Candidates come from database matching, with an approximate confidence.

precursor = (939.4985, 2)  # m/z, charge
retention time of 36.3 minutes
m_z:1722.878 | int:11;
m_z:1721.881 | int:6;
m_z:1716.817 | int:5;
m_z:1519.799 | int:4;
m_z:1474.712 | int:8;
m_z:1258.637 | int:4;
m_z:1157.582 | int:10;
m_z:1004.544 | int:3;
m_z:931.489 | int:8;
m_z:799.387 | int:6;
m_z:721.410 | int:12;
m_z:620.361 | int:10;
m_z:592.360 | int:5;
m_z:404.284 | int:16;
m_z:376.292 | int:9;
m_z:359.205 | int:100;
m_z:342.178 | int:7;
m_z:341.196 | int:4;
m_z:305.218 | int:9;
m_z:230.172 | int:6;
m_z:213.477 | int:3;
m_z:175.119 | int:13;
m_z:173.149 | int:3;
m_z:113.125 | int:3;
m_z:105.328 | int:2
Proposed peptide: (tmtpro)-VSETPEGISSLDPSR, strong
Mods: a TMTpro tag on the N-terminus
Calculated mass: 1876.9703 Da
Error: +6.5 ppm
Matched intensity: 82%
Cleavages seen: 6 of 14
Protein match: Cadherin EGF LAG seven-pass G-type receptor 2 (Celsr2, Q9R0M0)
Protein positions: 1767-1781
Fragment ions: y1 at 175.119; tag ion at 305.218; y3-H2O at 341.196; y3-NH3 at 342.178; y3 at 359.205; a1 at 376.292; b1 at 404.284; a3 at 592.360; b3 at 620.361; b4 at 721.410; y9 at 931.489; y11 at 1157.582; y12 at 1258.637; y14 at 1474.712; b12 at 1519.799

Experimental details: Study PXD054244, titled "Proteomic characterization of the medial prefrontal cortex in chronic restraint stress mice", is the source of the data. The sample analysed here came from Mus musculus. The sample: material: medial prefrontal cortex. Digestion was done with trypsin. The measurements were made on Orbitrap Fusion Lumos.